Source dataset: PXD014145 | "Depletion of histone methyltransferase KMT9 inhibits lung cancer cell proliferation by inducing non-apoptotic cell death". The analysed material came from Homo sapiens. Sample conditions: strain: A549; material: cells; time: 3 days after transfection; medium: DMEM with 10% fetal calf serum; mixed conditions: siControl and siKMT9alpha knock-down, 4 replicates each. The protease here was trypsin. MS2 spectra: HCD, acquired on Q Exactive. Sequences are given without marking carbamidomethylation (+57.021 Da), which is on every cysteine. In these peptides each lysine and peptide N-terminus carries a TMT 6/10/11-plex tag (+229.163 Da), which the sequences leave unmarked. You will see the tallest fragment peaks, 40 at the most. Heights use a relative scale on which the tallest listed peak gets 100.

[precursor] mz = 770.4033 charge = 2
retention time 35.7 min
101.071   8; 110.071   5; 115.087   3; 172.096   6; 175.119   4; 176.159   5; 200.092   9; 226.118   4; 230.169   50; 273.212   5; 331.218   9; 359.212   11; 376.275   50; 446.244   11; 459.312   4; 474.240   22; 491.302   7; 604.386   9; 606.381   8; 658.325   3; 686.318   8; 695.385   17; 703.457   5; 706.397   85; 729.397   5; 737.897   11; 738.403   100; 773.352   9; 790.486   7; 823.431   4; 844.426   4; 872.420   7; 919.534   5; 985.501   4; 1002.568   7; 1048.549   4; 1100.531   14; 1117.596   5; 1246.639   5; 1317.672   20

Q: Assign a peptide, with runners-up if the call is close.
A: {"EDM[Oxidation]ESVLDK": "confident, 99%"}

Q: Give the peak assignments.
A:
230.169,intact tag
331.218,a1
359.212,b1
376.275,y1
446.244,a2
474.240,b2
491.302,y2
604.386,y3
686.318,b4-CH4SO
703.457,y4
738.403,precursor-CH4SO++
773.352,b5-CH4SO
790.486,y5
872.420,b6-CH4SO
919.534,y6
985.501,b7-CH4SO
1002.568,y7-CH4SO
1048.549,y7-H2O
1100.531,b8-CH4SO
1117.596,y8-CH4SO

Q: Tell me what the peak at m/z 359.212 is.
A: The peak at m/z 359.212 is b1: the first residue (E), charge 1+.

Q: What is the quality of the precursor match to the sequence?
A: The expected m/z is 770.4025, making the error +1.1 ppm.

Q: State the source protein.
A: Signal recognition particle receptor subunit alpha (SRPRA, P08240), residues 336 to 344.